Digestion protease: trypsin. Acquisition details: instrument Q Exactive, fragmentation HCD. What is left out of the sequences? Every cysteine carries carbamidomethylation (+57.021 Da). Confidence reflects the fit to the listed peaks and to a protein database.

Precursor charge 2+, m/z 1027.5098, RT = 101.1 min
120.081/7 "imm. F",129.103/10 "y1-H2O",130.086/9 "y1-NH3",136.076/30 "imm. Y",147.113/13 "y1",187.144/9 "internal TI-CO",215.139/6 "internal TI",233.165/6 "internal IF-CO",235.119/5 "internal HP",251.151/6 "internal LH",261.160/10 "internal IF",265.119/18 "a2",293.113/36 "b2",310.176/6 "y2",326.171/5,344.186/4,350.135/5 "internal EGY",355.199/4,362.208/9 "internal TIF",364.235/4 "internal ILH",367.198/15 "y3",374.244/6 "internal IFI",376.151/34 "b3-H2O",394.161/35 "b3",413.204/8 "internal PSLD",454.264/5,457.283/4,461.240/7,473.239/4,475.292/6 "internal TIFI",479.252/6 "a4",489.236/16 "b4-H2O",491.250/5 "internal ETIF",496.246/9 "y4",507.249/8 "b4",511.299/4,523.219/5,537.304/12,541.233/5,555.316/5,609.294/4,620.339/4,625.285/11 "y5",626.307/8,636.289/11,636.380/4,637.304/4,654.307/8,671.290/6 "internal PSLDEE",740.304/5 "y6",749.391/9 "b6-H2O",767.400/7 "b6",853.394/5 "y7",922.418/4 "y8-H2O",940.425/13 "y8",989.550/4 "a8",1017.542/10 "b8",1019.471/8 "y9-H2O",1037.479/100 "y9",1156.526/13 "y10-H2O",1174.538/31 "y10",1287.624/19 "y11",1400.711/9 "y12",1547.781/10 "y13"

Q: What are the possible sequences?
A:
* YETIFILHPSLDEEGYK | 0.99